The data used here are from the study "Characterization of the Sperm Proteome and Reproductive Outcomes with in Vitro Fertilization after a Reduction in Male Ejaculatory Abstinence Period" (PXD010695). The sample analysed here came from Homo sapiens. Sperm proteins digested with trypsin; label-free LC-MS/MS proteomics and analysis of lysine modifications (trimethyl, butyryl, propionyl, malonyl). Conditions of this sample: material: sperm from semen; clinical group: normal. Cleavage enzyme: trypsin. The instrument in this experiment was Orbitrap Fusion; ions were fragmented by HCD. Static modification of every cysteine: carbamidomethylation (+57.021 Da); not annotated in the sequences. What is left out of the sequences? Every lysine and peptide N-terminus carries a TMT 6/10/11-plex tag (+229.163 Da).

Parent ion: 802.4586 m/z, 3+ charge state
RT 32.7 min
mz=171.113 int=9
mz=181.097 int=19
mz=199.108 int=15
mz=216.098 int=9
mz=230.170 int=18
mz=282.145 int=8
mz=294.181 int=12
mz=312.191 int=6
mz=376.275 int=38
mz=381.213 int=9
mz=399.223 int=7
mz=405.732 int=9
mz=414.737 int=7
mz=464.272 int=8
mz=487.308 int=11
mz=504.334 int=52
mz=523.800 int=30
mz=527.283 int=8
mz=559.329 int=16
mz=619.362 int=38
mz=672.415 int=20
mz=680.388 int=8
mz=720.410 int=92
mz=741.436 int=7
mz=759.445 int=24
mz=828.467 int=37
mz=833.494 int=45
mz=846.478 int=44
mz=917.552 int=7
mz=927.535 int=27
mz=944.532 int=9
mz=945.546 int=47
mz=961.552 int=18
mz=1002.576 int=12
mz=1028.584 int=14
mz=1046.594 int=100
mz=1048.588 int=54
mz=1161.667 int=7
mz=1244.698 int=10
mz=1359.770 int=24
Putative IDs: {"ELSLSSVTPTLSQLTDQK": "99%"}
PTMs: only the fixed ones
Molecular formula: C99[13C]8H183N23[15N]2O36
Calculated monoisotopic mass: 2404.3467 Da
Precursor mass error: +3.0 ppm
Share of listed intensity explained: 91%
Backbone bonds with an ion: 14 of 17
From protein: Protein SPATA31F1 (SPATA31F1, Q6ZU69)
Taxon: Homo sapiens
Precursor neutral mass: 2404.354 Da
Peak annotations: y1 (376.275); y2 (504.334); y3 (619.362); y4 (720.410); y5 (833.494); y6 (961.552); y7 (1048.588); y8 (1161.667); y10 (1359.770); y10(2+) (680.388); b3 (559.329); b4 (672.415); b5 (759.445); b6 (846.478); b7 (945.546); b8 (1046.594); b10 (1244.698); y2-NH3 (487.308); y6-NH3 (944.532); b5-H2O (741.436); b6-H2O (828.467); b7-H2O (927.535); b8-H2O (1028.584); a7 (917.552); int(TP-CO) (171.113); int(TP-H2O) (181.097); int(TP) (199.108); int(SQ) (216.098); int(PTL-H2O) (294.181); int(PTL) (312.191); int(VTPT) (399.223); int(PTLSQ) (527.283); tag ion (230.170)